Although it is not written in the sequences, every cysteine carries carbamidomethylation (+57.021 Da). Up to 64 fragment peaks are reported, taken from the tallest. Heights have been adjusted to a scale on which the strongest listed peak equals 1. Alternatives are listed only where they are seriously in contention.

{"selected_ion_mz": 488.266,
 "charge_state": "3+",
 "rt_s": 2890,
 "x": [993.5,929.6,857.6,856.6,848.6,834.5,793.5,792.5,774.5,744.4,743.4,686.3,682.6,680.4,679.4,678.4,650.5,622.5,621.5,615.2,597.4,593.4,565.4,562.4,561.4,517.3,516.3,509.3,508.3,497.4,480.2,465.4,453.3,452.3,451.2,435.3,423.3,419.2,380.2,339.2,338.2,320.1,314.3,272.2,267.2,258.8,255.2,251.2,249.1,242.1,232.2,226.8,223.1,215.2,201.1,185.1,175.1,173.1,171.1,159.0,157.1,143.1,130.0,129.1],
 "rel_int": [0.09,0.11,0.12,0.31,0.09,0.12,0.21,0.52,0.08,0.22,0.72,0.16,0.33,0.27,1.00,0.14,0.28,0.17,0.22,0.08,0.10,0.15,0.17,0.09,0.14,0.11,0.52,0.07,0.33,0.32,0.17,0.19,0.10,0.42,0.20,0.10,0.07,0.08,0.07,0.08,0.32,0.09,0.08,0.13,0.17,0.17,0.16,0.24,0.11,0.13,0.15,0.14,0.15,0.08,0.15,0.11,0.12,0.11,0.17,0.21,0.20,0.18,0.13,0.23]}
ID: VGLAEHLGGIPM(ox)PR
How sure: confident, 99%
Modifications: oxidation on M12
Molecular formula: C64H107N19O18S
Backbone bonds with an ion: 12 of 13
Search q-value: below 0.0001
Protein: Broad-specificity linear acyl-CoA dehydrogenase FadE5 (fadE5, Q3L887)
Labelled peaks:
129.1 a2+
157.1 b2+
175.1 y1+
242.1 a3+
255.2 y2-NH3+
258.8 y4++
272.2 y2+
380.2 b8-H2O++
419.2 y3+
452.3 b5-H2O+
453.3 b5-H2O+ isotope
465.4 b10-H2O++
497.4 y9++
516.3 y4+
517.3 y4+ isotope
597.4 y11++
682.6 y13++
686.3 y6+
743.4 y7+
744.4 y7+ isotope
834.5 b9+
856.6 y8+
857.6 y8+ isotope
993.5 y9+

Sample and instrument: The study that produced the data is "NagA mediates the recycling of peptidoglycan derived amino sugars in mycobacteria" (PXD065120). The origin of the sample is Mycolicibacterium smegmatis. The sample: material: whole cells; medium: Middlebrook 7H9; time: mid-exponential phase (OD600 0.8); genotype: nagA deletion mutant. Proteolysis was carried out with trypsin. Acquired on Orbitrap Fusion. Fragments were measured at unit resolution, so match them within 0.5 m/z.